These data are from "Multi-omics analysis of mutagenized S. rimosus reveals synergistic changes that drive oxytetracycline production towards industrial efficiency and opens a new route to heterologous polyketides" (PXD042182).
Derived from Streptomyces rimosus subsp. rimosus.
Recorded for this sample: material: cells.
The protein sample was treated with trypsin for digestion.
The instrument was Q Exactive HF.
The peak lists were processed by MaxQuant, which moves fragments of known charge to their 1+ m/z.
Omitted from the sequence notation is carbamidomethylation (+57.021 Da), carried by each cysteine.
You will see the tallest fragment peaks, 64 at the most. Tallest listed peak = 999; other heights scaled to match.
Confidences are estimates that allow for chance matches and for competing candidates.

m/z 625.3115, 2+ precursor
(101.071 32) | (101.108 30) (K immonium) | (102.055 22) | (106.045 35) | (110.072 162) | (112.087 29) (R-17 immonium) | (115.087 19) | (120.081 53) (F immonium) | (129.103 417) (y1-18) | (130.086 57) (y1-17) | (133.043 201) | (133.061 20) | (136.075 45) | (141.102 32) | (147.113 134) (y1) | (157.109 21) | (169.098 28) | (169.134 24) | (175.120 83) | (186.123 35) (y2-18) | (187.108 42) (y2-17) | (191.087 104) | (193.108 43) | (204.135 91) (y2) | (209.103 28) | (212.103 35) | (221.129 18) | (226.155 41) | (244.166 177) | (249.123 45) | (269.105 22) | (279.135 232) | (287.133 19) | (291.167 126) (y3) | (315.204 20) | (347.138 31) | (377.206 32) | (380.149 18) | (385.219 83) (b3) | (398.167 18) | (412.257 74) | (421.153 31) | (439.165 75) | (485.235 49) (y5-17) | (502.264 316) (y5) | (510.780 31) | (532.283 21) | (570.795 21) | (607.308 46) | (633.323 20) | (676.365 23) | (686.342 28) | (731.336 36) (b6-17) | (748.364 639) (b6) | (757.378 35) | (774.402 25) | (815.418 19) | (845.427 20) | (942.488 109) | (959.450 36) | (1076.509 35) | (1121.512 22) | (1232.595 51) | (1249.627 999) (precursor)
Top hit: RIDFTDPNSGK, firm, 99%
Modified residues: none
Molecular formula: C53H84N16O19
Mass error: -1.1 ppm
Explained intensity: 57%
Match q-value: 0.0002
Protein's organism: Streptomyces rimosus
Measured neutral mass: 1248.608 Da
Order not shown by the fragments: R1-D3, F4-D6, P7-N8